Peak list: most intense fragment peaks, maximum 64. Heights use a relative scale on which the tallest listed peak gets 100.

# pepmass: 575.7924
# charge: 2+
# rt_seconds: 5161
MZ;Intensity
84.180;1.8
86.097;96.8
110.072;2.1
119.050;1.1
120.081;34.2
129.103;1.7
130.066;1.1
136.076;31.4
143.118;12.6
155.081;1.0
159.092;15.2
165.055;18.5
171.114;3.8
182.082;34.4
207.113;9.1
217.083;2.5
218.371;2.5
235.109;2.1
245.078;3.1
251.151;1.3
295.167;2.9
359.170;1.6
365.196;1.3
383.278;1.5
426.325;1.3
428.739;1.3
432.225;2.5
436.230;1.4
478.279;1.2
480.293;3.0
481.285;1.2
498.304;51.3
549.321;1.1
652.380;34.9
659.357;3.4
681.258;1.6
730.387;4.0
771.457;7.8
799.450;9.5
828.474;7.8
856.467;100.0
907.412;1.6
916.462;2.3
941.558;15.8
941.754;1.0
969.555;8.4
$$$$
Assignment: AYWAGGLHLY [highly likely, 90%]
Molecular formula: C57H75N13O13
Monoisotopic mass: 1149.5607 Da
Precursor mass error: +8.3 ppm
Bonds covered: 6 of 9
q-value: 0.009
From protein: Sorting and assembly machinery component 50 homolog (SAMM50, Q9Y512)
Taxon: Homo sapiens
Observed mass: 1149.570 Da
Residues whose order the peaks leave open: A1-Y2, G5-L7
Fragment assignments: y1 182.082; y2 295.167; y3 432.225; y6 659.357; y7 730.387; y8 916.462; b2 235.109; a2 207.113; internal GGLH 365.196; imm L/I 86.097; imm H 110.072; imm Y 136.076; imm W 159.092

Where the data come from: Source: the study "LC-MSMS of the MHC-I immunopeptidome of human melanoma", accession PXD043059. The sample originates from Homo sapiens. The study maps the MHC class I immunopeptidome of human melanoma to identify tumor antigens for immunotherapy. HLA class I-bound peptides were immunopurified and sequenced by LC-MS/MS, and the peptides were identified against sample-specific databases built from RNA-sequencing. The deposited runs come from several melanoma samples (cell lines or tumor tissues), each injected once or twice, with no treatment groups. The sample: extract: MHC class I immunoprecipitated peptides. Digestion enzyme: none used. MS instrument: orbitrap.